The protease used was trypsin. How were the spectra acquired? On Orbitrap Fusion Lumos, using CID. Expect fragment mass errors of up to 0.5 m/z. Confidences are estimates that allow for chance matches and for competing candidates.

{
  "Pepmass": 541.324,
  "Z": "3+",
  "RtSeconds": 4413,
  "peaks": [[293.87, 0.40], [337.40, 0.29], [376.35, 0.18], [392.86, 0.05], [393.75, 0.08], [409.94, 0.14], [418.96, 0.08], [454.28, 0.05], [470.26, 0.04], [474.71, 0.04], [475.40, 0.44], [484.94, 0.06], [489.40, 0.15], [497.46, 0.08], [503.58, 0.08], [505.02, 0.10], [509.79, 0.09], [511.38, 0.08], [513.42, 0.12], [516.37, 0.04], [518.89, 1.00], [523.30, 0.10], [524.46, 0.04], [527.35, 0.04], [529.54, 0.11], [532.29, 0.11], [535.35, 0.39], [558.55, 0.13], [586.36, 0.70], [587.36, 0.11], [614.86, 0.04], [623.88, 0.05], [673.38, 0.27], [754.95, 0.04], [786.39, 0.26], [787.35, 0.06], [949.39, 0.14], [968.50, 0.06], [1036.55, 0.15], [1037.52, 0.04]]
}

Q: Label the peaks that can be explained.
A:
- 376.35: y1 +K[+229.1629]
- 489.40: y2 +I
- 586.36: y3 +P
- 293.87: y3++
- 418.96: y5++ +YS
- 503.58: y7++ +GL
- 529.54: b3 +[+229.1629]-ADL
- 786.39: b6 +SGL
- 393.75: b6++
- 1036.55: b8 +YS
- 518.89: b8++
- 623.88: b10++ +PI
- 409.94: y5-H2O++
- 511.38: b3-H2O
- 509.79: b8-H2O++
- 558.55: b9-H2O++
- 614.86: b10-H2O++
- 337.40: b5++ or y4++
- 475.40: y6++ or b7++
- 673.38: y4 or b5
- 949.39: b7 or y6
- 535.35: precursor-H2O+++
- 587.36: y3 13C
- 787.35: b6 13C
- 1037.52: b8 13C

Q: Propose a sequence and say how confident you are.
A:
1. [+229.1629]-ADLSGLYSPIK[+229.1629] (prob. 99%)

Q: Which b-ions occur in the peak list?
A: b3, b6, b8 and b10.

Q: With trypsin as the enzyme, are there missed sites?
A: Missed cleavages: none.

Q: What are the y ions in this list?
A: y1, y2, y3, y5 and y7.